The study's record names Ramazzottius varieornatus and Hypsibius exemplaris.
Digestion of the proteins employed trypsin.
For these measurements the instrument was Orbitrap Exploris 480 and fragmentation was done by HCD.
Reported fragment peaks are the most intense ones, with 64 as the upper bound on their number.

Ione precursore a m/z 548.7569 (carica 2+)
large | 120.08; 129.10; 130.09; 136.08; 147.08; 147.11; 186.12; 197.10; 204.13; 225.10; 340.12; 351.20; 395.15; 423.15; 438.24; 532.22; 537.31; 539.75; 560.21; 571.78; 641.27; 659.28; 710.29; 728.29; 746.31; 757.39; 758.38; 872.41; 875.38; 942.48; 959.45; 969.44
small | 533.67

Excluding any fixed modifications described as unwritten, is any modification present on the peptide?
None to report.

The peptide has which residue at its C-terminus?
Residue: lysine (K).

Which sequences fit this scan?
HSDGYVSFGK, probability 99%

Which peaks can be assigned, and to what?
mz,ion
120.08,imm(F)
129.10,y1-H2O
130.09,y1-NH3
136.08,imm(Y)
147.11,y1
186.12,y2-H2O
197.10,a2
204.13,y2
225.10,b2
340.12,b3
351.20,y3
423.15,int. SDGY
438.24,y4
532.22,a5
537.31,y5
539.75,prec-H2O(2+)
560.21,b5
641.27,b6-H2O
659.28,b6
728.29,b7-H2O
746.31,b7
757.39,y7
872.41,y8
875.38,b8-H2O
959.45,y9